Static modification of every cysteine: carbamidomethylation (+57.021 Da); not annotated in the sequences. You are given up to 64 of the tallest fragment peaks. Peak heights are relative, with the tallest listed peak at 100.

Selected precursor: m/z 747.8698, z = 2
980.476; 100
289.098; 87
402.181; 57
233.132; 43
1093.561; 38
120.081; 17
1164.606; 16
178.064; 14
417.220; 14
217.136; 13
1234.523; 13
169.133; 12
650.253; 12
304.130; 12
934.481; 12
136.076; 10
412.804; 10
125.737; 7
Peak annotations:
  136.076 immonium Y
  289.098 b2
  402.181 b3
  650.253 int(PEYME)
  980.476 y8
  1093.561 y9
Possible identities: {"CQIIPEYMELAK": "very likely"}
Modified residues: only the fixed ones
Monoisotopic mass: 1493.7258 Da
Matched intensity: 62%
Precursor neutral mass: 1493.725 Da

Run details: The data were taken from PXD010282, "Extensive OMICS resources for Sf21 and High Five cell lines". The study's record names Spodoptera frugiperda and Trichoplusia ni. Sample details: strain: High Five; material: cells; extract: tryptic peptides, high pH reversed-phase prefractionated; method: MaxQuant Andromeda peak list, HCD FTMS. The proteins had been digested by trypsin. Multiply charged fragments may be listed at their singly charged m/z, since the data were charge-deconvoluted.